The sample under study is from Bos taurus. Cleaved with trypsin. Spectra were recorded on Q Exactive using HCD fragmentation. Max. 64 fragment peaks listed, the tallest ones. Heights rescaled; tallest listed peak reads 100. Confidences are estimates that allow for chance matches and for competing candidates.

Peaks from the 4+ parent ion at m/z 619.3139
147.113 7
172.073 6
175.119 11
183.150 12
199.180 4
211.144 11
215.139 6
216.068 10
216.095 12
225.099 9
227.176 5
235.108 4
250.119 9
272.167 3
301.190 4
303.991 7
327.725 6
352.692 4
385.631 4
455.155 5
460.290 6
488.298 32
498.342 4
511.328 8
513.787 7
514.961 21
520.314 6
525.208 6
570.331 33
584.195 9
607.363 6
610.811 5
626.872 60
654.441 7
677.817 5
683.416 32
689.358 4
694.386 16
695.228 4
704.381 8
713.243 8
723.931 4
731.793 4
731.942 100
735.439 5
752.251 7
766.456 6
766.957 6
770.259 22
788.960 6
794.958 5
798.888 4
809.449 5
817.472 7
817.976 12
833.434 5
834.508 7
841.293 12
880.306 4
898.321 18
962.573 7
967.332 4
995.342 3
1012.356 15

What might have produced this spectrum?
SHDDEEGAGNPLILEQDRPLLR [near certain]

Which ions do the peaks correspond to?
mz,ion
172.073,GN internal
175.119,y1+
183.150,PL-CO internal
199.180,LI-CO internal
211.144,PL internal
225.099,b2+
227.176,LI internal
327.725,y5++
385.631,b7++
455.155,b4+
488.298,y12+++
498.342,y4+
513.787,y8++
570.331,y9++
584.195,b5+
626.872,y10++
654.441,y5+
683.416,y11++
695.228,b6-H2O+
713.243,b6+
731.942,y12++
752.251,b7-H2O+
770.259,b7+
788.960,y13++
817.472,y14++
817.976,y14++ iso1
841.293,b8+
880.306,b9-H2O+
898.321,b9+
995.342,b10-NH3+
1012.356,b10+

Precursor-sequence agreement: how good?
The theoretical value, m/z 619.3122, yields a relative error of +2.7 ppm.